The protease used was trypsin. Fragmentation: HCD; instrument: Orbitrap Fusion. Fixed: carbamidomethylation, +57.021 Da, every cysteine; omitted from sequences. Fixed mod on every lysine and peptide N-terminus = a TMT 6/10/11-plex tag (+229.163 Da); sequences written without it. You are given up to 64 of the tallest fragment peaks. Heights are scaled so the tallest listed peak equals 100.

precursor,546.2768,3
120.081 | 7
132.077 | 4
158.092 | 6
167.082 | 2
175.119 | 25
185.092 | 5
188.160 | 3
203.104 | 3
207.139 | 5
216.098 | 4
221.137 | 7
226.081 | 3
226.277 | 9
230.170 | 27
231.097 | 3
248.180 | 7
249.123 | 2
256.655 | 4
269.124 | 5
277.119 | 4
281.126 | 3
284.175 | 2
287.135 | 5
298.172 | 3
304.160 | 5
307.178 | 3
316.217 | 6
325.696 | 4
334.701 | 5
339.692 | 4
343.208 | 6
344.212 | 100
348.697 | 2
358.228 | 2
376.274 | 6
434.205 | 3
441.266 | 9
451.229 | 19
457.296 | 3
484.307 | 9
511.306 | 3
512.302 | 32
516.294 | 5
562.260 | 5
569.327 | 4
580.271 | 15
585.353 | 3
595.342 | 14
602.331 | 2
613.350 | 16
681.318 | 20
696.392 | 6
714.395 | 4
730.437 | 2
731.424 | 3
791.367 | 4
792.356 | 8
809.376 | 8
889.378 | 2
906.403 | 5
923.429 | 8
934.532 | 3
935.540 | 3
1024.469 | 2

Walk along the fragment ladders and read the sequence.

Precursor: m/z 546.2768; charge: 3+; neutral mass: 1635.809 Da.

y series, read from the C-terminus, starting from water plus a proton (19.018):
y1 175.119: +156.101 = R
y2 304.160: +129.041 = E
y3 451.229: +147.069 = F
y4 580.271: +129.042 = E
y5 681.318: +101.047 = T
y6 809.376: +128.058 = Q
y7 923.429: +114.053 = N
y8 1024.469: +101.040 = T
From the final y ion to the full peptide (MH+): 612.35 = residues not identified by this step

b ions, from the N-terminus, starting at a proton (1.007):
b1 344.212: +343.205 = N with the terminal +229.16
b2 441.266: +97.054 = P
b3 512.302: +71.036 = A
b4 613.350: +101.048 = T
b5 714.395: +101.045 = T

The peptide that matches is NPATTNQTEFER, with a calculated mass of 1635.806 Da.

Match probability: 99%
Peak assignments: 120.081 imm. F; 158.092 y1-17; 175.119 y1; 185.092 internal TT-18; 203.104 internal TT; 216.098 internal TN; 230.170 intact tag; 231.097 internal TE; 249.123 internal EF-28; 277.119 internal EF; 287.135 y2-17; 304.160 y2; 316.217 a1; 344.212 b1; 434.205 y3-17; 441.266 b2; 451.229 y3; 484.307 a3; 512.302 b3; 562.260 y4-18; 580.271 y4; 585.353 a4; 595.342 b4-18; 613.350 b4; 681.318 y5; 696.392 b5-18; 714.395 b5; 791.367 y6-18; 792.356 y6-17; 809.376 y6; 906.403 y7-17; 923.429 y7; 1024.469 y8